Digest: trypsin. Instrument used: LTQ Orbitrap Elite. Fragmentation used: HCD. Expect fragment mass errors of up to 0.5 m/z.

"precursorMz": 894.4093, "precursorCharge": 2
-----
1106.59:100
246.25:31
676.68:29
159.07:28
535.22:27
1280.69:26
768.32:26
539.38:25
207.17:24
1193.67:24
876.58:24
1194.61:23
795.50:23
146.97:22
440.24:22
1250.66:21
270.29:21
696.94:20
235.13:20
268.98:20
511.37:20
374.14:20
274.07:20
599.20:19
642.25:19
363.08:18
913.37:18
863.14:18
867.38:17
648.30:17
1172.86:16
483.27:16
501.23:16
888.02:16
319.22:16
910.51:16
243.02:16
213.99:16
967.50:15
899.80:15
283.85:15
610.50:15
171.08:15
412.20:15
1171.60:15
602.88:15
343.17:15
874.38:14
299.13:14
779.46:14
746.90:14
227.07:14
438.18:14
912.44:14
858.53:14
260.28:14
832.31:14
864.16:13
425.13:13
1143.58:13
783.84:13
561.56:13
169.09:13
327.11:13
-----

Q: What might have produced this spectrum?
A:
* AYSWSSPVDFLSEDGK [99%]

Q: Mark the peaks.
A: 1106.59 (y10), 159.07 (imm(W)), 535.22 (y5), 1280.69 (y12), 207.17 (a2), 1193.67 (y11), 795.50 (y7), 146.97 (y1), 235.13 (b2), 648.30 (y6), 319.22 (y3), 910.51 (y8), 779.46 (b7)

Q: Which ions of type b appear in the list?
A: b2 and b7.

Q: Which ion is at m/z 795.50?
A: That's y7 at m/z 795.50, in other words the last 7 residues (FLSEDGK), charge 1+.

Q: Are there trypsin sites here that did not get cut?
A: Missed sites: 0.

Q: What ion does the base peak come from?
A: That's y10 at m/z 1106.59, in other words the last 10 residues (PVDFLSEDGK), charge 1+.